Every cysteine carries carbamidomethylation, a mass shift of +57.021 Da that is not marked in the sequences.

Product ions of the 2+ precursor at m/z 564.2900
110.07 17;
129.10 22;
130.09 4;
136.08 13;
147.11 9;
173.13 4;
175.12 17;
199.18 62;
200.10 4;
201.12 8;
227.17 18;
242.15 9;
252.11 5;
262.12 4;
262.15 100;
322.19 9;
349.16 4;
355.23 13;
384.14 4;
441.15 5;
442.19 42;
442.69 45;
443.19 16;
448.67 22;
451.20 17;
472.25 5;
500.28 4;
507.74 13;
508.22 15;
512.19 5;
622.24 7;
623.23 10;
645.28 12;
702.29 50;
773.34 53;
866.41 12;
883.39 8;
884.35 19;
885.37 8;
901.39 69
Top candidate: LIQAGHMDSR
Match confidence: 0.90
Mods: none
Chemical formula: C46H78N16O15S
Calculated mass: 1126.5553 Da
Error: +9.0 ppm
Species: Homo sapiens
Observed mass: 1126.565 Da
Order taken from the database: M7-D8
Annotation:
175.12  y1
262.15  y2
508.22  y4
645.28  y5
702.29  y6
773.34  y7
901.39  y8
451.20  y8++
507.74  y9++
227.17  b2
355.23  b3
866.41  b8
883.39  y8-H2O
442.19  y8-H2O++
442.69  y8-NH3++
199.18  a2
200.10  int. QA
242.15  int. IQ
441.15  int. GHMD
110.07  Imm-H

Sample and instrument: Taxonomy: Homo sapiens. Acquired with HCD fragmentation.